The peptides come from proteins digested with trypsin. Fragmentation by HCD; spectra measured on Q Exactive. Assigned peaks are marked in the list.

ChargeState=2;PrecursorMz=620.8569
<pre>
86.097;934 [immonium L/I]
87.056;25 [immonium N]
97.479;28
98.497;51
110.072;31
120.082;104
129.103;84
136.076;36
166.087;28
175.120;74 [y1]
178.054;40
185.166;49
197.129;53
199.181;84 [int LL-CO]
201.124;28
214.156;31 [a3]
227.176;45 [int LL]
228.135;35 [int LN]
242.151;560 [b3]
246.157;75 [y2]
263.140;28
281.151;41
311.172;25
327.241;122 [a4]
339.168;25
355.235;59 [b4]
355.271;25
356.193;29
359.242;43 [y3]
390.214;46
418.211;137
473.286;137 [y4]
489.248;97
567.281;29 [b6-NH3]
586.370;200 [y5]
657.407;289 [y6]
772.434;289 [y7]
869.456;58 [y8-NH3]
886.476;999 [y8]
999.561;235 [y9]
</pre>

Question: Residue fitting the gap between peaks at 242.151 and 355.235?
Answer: They sit 113.084 apart, and that matches leucine or isoleucine (L/I) (residue mass 113.084).

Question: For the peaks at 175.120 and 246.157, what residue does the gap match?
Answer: Gap: 71.037 | Match: alanine (A) | Residue mass: 71.037

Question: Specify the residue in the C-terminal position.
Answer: R (arginine).

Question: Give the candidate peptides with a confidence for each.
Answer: AGLLNDALNLAR - 0.99

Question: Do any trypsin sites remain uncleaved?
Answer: Count: 0.